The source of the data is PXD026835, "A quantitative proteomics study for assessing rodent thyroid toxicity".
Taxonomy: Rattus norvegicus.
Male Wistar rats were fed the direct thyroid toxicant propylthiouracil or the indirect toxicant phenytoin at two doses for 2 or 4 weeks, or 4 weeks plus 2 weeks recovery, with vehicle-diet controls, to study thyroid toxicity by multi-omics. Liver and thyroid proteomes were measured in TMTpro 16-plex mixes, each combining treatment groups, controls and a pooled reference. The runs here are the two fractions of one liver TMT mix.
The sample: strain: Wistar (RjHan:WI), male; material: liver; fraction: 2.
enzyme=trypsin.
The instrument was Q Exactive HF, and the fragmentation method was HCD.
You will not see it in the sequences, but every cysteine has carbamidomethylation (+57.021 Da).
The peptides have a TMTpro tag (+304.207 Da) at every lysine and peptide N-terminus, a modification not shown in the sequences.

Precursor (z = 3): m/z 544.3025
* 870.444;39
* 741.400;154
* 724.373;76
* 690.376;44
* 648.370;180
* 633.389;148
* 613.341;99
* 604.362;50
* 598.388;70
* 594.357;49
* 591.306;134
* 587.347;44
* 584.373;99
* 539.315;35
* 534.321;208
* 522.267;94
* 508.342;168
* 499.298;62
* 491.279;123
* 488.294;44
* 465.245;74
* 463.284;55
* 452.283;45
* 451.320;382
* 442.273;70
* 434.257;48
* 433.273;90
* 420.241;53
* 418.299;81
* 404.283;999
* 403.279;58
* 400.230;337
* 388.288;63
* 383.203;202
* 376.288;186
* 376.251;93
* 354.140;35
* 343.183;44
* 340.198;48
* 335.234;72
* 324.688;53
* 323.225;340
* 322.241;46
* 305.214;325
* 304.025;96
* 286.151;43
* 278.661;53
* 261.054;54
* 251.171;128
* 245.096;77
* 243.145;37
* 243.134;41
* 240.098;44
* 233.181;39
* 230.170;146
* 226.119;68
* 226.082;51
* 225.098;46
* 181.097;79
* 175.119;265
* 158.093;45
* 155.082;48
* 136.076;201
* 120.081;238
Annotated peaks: b1 at 404.283; y4 at 400.230; intact tag at 305.214; y1 at 175.119; y4-NH3 at 383.203; a1 at 376.288; b3 at 648.370; y7 at 741.400; b3-CH4SO at 584.373; y6 at 613.341; y7-NH3 at 724.373; internal-PGA at 226.119; y5 at 499.298; y1-NH3 at 158.093; y3-NH3 at 286.151; y8 at 870.444
Putative IDs:
#1 VPM[Oxidation]LEQNVPGAR, probability 0.99
Mods: oxidation on M3
Molecular formula: C64[13C]7H120N18[15N]2O21S
Calculated monoisotopic mass: 1629.8833 Da
Precursor mass error: +1.4 ppm
Matched intensity: 42%
Backbone bonds with an ion: 8 of 11
From protein: Sulfotransferase 1B1 (Sult1b1, P52847)
Protein positions: 79-90
Protein's organism: Rattus norvegicus
Neutral mass: 1629.886 Da
Stretches of unproven order: P2-M3, P9-A11